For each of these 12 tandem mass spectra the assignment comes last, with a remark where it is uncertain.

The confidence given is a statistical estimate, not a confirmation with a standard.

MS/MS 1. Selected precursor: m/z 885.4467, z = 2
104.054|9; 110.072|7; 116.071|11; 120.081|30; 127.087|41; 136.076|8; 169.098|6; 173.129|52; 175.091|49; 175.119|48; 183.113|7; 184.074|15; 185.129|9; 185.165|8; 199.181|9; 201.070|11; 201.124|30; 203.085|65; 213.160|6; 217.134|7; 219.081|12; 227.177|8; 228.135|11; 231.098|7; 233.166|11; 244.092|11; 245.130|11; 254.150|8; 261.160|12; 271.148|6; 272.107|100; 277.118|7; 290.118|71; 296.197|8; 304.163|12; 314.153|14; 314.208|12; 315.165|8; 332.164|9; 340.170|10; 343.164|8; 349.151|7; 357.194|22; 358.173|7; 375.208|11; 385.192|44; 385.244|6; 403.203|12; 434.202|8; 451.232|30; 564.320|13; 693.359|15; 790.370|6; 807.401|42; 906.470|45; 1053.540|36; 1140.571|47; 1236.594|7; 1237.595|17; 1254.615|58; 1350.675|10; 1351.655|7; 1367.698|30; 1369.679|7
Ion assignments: none made
Top candidate: unidentified

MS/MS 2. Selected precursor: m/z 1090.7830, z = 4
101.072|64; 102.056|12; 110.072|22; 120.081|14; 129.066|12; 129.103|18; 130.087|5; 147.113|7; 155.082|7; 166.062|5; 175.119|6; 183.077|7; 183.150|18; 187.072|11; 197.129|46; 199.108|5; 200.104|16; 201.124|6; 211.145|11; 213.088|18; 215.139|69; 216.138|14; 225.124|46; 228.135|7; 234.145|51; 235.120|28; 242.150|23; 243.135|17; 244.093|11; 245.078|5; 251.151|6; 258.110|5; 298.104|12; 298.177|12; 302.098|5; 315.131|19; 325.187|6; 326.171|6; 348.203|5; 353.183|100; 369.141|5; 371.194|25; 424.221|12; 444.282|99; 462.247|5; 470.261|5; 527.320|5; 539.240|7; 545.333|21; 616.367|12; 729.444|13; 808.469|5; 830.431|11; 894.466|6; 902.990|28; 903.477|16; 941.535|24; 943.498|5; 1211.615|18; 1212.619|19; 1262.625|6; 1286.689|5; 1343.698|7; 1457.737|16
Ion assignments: 147.113: y1, 234.145: y2, 444.282: y4, 545.333: y5, 616.367: y6, 729.444: y7, 941.535: y9, 1286.689: y12, 1343.698: y13, 903.477: y17++, 243.135: b2, 371.194: b3, 129.103: y1-H2O, 130.087: y1-NH3, 216.138: y2-H2O, 527.320: y5-H2O, 894.466: y17-H2O++, 225.124: b2-H2O, 353.183: b3-H2O, 424.221: b4-H2O, 539.240: b5-H2O, 102.056: a1, 215.139: a2, 129.066: internal GA, 155.082: internal GP, 183.150: internal PI-CO, 187.072: internal AD, 199.108: internal TP, 200.104: internal QA, 201.124: internal IS, 211.145: internal PI, 213.088: internal PD, 228.135: internal IN, 235.120: internal PH, 242.150: internal LQ, 244.093: internal DQ, 245.078: internal DE, 251.151: internal HI, 258.110: internal EGA, 298.177: internal PIS, 302.098: internal DEG, 315.131: internal QAD, 326.171: internal PDL, 348.203: internal PHI, 470.261: internal IEIN, 101.072: Q immonium, 110.072: H immonium, 120.081: F immonium
Top candidate: ELQADEGAEYDQHIEINLNELEPHIN[Deamidated]GPFTPDLATPISK with an M+1 precursor, 0.50 / ELQADEGAEYDQHIEINLNELEPHINGPFTPDLATPISK with an M+2 precursor, 0.25 / ELQADEGAEYDQHIEIN[Deamidated]LNELEPHINGPFTPDLATPISK with an M+1 precursor, 0.05 / ELQADEGAEYDQHIEINLN[Deamidated]ELEPHINGPFTPDLATPISK with an M+1 precursor, 0.05

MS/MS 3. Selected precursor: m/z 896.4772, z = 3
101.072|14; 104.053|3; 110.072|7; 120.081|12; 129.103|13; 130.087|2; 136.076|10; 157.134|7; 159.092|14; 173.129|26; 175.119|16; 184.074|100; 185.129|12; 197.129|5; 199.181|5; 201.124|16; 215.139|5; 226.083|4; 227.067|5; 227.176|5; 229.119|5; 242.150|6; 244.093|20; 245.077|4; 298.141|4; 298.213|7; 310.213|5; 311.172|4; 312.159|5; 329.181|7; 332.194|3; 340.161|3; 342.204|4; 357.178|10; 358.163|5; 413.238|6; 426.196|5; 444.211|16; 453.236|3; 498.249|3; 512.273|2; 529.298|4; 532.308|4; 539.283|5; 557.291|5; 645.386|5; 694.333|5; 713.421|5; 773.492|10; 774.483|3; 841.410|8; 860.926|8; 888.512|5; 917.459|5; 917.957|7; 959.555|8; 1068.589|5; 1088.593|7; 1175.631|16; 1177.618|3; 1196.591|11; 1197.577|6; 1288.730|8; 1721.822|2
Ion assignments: 332.194: y2, 532.308: y4, 645.386: y5, 773.492: y6, 888.512: y7, 959.555: y8, 1088.593: y9, 1175.631: y10, 1288.730: y11, 860.926: y15++, 917.459: y16++, 201.124: b2, 329.181: b3, 444.211: b4, 557.291: b5, 311.172: b3-H2O, 312.159: b3-NH3, 426.196: b4-H2O, 539.283: b5-H2O, 173.129: a2, 529.298: a5, 298.213: internal IIA, 342.204: internal DII, 357.178: internal LQD, 358.163: internal DEL, 413.238: internal DIIA, 101.072: Q immonium, 104.053: M immonium, 917.957: y16++ iso1
Top candidate: SLQDIIAILGMDELSEADKLTVE[Methyl]R[Methyl], 0.85

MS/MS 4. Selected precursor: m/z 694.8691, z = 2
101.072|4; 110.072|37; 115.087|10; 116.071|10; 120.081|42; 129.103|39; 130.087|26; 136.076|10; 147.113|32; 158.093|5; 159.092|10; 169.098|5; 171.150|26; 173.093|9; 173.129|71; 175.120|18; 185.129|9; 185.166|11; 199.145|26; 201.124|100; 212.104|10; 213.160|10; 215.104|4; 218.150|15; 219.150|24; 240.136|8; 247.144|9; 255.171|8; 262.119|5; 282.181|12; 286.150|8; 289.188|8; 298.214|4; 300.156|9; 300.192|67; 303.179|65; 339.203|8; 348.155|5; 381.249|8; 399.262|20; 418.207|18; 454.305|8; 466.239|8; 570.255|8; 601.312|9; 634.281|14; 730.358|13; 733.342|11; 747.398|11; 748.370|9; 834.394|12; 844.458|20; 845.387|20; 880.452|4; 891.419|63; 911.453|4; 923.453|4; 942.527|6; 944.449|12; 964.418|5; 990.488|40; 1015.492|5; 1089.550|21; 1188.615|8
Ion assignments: 303.179: y2, 418.207: y3, 634.281: y5, 733.342: y6, 834.394: y7, 891.419: y8, 990.488: y9, 1089.550: y10, 1188.615: y11, 201.124: b2, 300.192: b3, 399.262: b4, 286.150: y2-NH3, 282.181: b3-H2O, 381.249: b4-H2O, 173.129: a2, 171.150: internal VV-CO, 199.145: internal VV, 298.214: internal VVV
Top candidate: TVVVVGTVTDDNR[Methyl], 0.15 / TVVVVGTVTDD[Methyl]NR, 0.15

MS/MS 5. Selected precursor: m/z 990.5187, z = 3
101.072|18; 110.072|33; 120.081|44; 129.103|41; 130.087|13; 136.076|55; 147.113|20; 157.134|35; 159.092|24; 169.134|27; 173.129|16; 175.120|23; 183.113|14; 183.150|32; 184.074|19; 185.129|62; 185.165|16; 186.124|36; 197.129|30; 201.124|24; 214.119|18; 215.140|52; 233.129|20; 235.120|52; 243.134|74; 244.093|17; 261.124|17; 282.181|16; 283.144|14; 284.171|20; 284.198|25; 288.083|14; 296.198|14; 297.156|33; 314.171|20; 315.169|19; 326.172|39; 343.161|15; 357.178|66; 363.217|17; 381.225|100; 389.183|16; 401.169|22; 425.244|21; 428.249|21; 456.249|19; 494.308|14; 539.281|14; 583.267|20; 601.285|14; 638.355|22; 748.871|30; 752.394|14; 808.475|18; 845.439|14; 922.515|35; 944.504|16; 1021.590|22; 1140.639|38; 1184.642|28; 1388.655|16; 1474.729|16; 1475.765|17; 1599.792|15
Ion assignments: 147.113: y1, 284.171: y2, 381.225: y3, 494.308: y4, 808.475: y8, 922.515: y9, 1021.590: y10, 1184.642: y11, 243.134: b2, 357.178: b3, 456.249: b4, 129.103: y1-H2O, 130.087: y1-NH3, 363.217: y3-H2O, 539.281: b5-H2O, 638.355: b6-H2O, 215.140: a2, 428.249: a4, 288.083: internal GDD, 297.156: internal NVT-H2O, 315.169: internal NVT, 343.161: internal ENV, 401.169: internal LGDD, 110.072: H immonium, 136.076: Y immonium
Top candidate: LENVTVLGDDVTIGDEIYVNGGSILPHK with an M+2 precursor, 0.90

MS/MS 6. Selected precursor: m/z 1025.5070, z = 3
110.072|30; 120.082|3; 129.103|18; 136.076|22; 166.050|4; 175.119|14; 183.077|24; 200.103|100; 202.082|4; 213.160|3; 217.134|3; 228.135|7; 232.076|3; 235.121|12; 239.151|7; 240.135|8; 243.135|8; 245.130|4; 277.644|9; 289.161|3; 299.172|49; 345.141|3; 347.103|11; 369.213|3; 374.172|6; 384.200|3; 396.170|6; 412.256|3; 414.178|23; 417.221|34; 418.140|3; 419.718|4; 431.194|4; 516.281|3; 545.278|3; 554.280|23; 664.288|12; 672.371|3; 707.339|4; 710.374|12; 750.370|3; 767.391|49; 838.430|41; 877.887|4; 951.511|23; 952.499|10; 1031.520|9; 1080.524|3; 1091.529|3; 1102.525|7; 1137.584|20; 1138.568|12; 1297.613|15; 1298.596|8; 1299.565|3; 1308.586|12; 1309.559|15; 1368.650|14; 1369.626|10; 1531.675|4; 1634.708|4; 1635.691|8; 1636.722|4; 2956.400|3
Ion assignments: 175.119: y1, 289.161: y2, 417.221: y4, 554.280: y5, 277.644: y5++, 710.374: y7, 767.391: y8, 384.200: y8++, 838.430: y9, 419.718: y9++, 951.511: y10, 1137.584: y12, 1297.613: y13, 1368.650: y14, 200.103: b2, 299.172: b3, 412.256: b4, 750.370: y8-NH3, 183.077: b2-NH3, 202.082: internal NS, 213.160: internal VL, 217.134: internal PF-CO, 228.135: internal QV, 232.076: internal AC[Carbamidomethyl], 243.135: internal EL, 245.130: internal PF, 345.141: internal SEQ, 347.103: internal C[Carbamidomethyl]GE, 374.172: internal PFE, 418.140: internal AC[Carbamidomethyl]GE, 431.194: internal PFEG, 707.339: internal PFEGLY, 110.072: H immonium, 120.082: F immonium, 136.076: Y immonium
Top candidate: AQVLNSEQKPFEGLYAC[Carbamidomethyl]GELAGGVHGANR with an M+2 precursor, 0.95

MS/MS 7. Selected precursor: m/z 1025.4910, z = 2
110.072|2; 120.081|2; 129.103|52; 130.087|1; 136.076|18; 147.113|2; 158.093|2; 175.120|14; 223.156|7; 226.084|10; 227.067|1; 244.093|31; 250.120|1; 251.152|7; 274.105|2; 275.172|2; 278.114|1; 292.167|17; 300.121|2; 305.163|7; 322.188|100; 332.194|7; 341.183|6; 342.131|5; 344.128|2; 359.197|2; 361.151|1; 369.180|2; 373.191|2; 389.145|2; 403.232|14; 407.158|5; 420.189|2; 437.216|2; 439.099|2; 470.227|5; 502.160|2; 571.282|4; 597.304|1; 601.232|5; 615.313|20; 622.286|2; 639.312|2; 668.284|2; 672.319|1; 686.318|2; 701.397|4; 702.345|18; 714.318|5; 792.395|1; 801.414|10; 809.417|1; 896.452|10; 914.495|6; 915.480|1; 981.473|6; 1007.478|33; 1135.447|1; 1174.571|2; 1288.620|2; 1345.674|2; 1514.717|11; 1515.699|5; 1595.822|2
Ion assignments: 147.113: y1, 275.172: y3, 332.194: y4, 403.232: y5, 615.313: y7, 702.345: y8, 801.414: y9, 914.495: y10, 1288.620: y13, 1514.717: y15, 244.093: b2, 407.158: b3, 129.103: y1-H2O, 130.087: y1-NH3, 597.304: y7-H2O, 226.084: b2-H2O, 227.067: b2-NH3, 389.145: b3-H2O, 300.121: internal SPD, 342.131: internal PED, 373.191: internal C[Carbamidomethyl]VI, 470.227: internal KPED, 502.160: internal PEDC[Carbamidomethyl], 601.232: internal PEDC[Carbamidomethyl]V, 714.318: internal PEDC[Carbamidomethyl]VI, 136.076: Y immonium
Top candidate: ENYKPEDC[Carbamidomethyl]VIVSPDAGGAK with an M+1 precursor, 0.99

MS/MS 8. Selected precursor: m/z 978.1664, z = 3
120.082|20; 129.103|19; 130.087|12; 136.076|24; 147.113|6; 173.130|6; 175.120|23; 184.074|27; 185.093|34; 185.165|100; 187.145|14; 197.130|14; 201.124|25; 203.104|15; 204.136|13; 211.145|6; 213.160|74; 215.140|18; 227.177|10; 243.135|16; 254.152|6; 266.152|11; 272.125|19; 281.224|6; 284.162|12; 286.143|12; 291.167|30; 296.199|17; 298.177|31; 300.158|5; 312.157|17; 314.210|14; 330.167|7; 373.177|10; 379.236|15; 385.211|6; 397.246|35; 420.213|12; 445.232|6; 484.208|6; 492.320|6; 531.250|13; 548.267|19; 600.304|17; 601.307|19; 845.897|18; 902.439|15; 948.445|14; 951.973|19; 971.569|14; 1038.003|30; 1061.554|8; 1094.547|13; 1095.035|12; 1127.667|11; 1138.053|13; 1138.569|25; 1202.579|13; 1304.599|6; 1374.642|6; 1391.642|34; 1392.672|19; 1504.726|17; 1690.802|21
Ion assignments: 147.113: y1, 204.136: y2, 291.167: y3, 420.213: y4, 548.267: y5, 948.445: y8, 1304.599: y11, 1391.642: y12, 1504.726: y13, 1690.802: y15, 845.897: y15++, 902.439: y16++, 951.973: y17++, 1038.003: y19++, 1094.547: y20++, 1138.053: y21++, 1202.579: y22++, 213.160: b2, 314.210: b3, 129.103: y1-H2O, 130.087: y1-NH3, 531.250: y5-NH3, 296.199: b3-H2O, 397.246: b4-H2O, 185.165: a2, 173.130: internal VT-CO, 185.093: internal TT-H2O, 187.145: internal TL-CO, 197.130: internal TL-H2O, 201.124: internal VT, 203.104: internal TT, 215.140: internal TL, 243.135: internal LE, 272.125: internal GDV, 300.158: internal LGE, 312.157: internal LES-H2O, 330.167: internal LES, 385.211: internal LGDV, 445.232: internal TTLE
Top candidate: LVTTLESLGDVLGEISNEIREDQESGK with an M+1 precursor, 0.90

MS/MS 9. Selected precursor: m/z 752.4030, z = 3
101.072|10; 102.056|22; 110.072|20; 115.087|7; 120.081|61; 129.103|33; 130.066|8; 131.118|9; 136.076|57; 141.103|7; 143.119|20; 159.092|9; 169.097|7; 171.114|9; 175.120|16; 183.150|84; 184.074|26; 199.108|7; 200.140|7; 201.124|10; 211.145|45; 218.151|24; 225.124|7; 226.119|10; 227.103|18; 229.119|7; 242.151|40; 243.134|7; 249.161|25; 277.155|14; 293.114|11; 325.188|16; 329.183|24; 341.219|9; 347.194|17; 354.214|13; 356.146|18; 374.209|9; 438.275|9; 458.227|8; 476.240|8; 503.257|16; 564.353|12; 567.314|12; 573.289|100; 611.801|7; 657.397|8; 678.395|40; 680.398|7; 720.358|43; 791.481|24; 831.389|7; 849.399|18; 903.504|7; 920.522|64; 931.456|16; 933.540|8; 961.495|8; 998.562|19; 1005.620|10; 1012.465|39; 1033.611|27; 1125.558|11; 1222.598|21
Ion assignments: 218.151: y2, 347.194: y3, 476.240: y4, 573.289: y5, 720.358: y6, 849.399: y7, 1012.465: y8, 1125.558: y9, 1222.598: y10, 611.801: y10++, 354.214: b4, 564.353: b6, 678.395: b7, 791.481: b8, 920.522: b9, 1033.611: b10, 143.119: y1-H2O, 200.140: y2-H2O, 201.124: y2-NH3, 329.183: y3-H2O, 458.227: y4-H2O, 831.389: y7-H2O, 169.097: b2-NH3, 903.504: b9-NH3, 183.150: internal PL-CO, 199.108: internal PE-CO, 211.145: internal PL, 225.124: internal LE-H2O, 226.119: internal GPA, 227.103: internal PE, 243.134: internal LE, 249.161: internal LY-CO, 277.155: internal LY, 293.114: internal YE, 325.188: internal PLN, 341.219: internal LNL, 356.146: internal PEE, 374.209: internal PLY, 438.275: internal PLNL, 567.314: internal PLNLE, 680.398: internal PLNLEI, 102.056: E immonium, 120.081: F immonium, 136.076: Y immonium
Top candidate: KGPAPLNLEIPLYEFPEEGK[Methyl], 0.50

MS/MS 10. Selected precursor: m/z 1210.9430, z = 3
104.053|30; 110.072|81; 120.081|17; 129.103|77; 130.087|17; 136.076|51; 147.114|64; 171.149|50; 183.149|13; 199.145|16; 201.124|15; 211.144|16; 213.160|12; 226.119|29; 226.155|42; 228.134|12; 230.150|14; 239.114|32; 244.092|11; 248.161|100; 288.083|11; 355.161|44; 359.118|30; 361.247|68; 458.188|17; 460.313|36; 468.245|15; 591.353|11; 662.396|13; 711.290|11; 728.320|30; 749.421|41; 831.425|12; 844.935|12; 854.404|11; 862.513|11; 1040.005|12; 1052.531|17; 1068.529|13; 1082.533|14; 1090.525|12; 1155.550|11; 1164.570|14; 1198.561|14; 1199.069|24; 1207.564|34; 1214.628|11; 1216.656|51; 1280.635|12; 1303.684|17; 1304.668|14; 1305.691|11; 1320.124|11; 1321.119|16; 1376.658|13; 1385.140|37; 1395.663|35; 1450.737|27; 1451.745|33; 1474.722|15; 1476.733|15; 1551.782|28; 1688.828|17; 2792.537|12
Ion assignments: 147.114: y1, 248.161: y2, 361.247: y3, 460.313: y4, 591.353: y5, 662.396: y6, 749.421: y7, 862.513: y8, 1216.656: y11, 1303.684: y12, 1450.737: y13, 1551.782: y14, 844.935: y15++, 1451.745: y26++, 199.145: b2, 728.320: b8, 1052.531: b11, 1280.635: b13, 1395.663: b14, 1040.005: b20++, 1090.525: b21++, 1207.564: b23++, 1320.124: b25++, 129.103: y1-H2O, 130.087: y1-NH3, 230.150: y2-H2O, 711.290: b8-NH3, 1164.570: b12-NH3, 1155.550: b22-NH3++, 1198.561: b23-H2O++, 1199.069: b23-NH3++, 171.149: a2, 201.124: internal IS, 213.160: internal VL, 226.119: internal PQ, 226.155: internal PK, 228.134: internal LN, 239.114: internal HT, 244.092: internal DGA, 288.083: internal DDG, 355.161: internal PQE, 359.118: internal DDGA, 468.245: internal PQEI, 104.053: M immonium, 110.072: H immonium, 120.081: F immonium, 136.076: Y immonium
Top candidate: VVDDGAGNPKVEVDYLNGVHTFSPQEISAMVLTK with an M+1 precursor, 0.99

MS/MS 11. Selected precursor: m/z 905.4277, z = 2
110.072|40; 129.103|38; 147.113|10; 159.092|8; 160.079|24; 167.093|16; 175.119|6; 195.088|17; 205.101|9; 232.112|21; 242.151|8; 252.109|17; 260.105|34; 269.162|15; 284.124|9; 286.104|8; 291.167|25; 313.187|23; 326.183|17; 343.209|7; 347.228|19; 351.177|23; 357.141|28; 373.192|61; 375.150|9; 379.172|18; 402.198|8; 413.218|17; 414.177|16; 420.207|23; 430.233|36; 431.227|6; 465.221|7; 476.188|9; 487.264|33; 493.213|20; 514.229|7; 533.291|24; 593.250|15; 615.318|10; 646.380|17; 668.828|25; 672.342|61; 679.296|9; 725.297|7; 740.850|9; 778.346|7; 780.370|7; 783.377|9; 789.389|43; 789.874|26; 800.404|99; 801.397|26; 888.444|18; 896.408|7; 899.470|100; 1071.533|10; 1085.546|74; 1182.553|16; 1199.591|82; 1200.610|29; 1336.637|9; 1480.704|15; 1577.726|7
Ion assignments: 343.209: y3, 430.233: y4, 487.264: y5, 615.318: y6, 672.342: y7, 800.404: y8, 899.470: y9, 1085.546: y10, 1199.591: y11, 1336.637: y12, 668.828: y12++, 1480.704: y14, 740.850: y14++, 1577.726: y15, 789.389: y15++, 725.297: b7, 269.162: y2-NH3, 326.183: y3-NH3, 413.218: y4-NH3, 783.377: y8-NH3, 1182.553: y11-NH3, 780.370: y15-H2O++, 593.250: b6-H2O, 205.101: a2, 896.408: precursor-H2O++, 167.093: internal GH-CO, 195.088: internal GH, 252.109: internal HN, 379.172: internal PSGH, 493.213: internal PSGHN, 679.296: internal PSGHNW, 110.072: H immonium, 159.092: W immonium
Top candidate: MTPSGHNWVQGQGSGPR[Methyl], 0.60

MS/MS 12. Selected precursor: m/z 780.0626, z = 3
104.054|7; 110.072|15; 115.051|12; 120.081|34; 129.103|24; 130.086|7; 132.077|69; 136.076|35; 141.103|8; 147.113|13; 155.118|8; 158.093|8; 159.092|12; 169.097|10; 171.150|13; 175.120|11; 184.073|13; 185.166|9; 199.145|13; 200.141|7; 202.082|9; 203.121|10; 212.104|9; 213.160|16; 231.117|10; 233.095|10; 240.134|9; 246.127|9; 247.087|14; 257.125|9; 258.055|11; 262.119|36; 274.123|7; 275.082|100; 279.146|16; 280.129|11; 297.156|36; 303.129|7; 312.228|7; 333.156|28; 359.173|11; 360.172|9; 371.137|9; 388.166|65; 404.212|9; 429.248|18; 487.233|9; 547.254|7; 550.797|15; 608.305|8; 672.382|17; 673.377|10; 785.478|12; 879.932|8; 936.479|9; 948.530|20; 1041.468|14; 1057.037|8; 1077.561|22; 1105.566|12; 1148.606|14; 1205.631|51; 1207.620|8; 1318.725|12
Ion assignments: 147.113: y1, 429.248: y4, 672.382: y6, 948.530: y8, 1077.561: y9, 1148.606: y10, 1205.631: y11, 1318.725: y12, 275.082: b2, 388.166: b3, 487.233: b4, 129.103: y1-H2O, 130.086: y1-NH3, 200.141: y2-H2O, 258.055: b2-NH3, 371.137: b3-NH3, 247.087: a2, 360.172: a3, 171.150: internal VV-CO, 184.073: internal SN-H2O, 185.166: internal IV-CO, 199.145: internal VV, 202.082: internal SN, 203.121: internal VM-CO, 212.104: internal PN, 213.160: internal IV, 231.117: internal VM, 233.095: internal MT, 246.127: internal C[Carbamidomethyl]I-CO, 274.123: internal C[Carbamidomethyl]I, 303.129: internal TSN, 312.228: internal IVV, 104.054: M immonium, 136.076: Y immonium
Top candidate: NC[Carbamidomethyl]IVVMTSNLGAEYLSRPNAK with an M+1 precursor, 0.95

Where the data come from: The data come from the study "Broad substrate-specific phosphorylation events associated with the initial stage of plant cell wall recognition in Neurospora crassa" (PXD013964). Species sampled: Neurospora crassa. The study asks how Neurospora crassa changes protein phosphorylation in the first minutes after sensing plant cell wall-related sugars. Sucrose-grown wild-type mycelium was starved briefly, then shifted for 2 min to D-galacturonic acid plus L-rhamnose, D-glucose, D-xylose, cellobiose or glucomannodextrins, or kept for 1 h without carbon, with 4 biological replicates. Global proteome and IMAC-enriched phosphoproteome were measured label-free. Conditions of this sample: strain: FGSC 2489; genotype: wild type; medium: Vogel's salts, pre-grown on 2% sucrose; treatment: cellobiose; dose: 0.5%; time: 2 minute. Proteins were proteolysed with trypsin. Measurements were performed with Q Exactive as the instrument.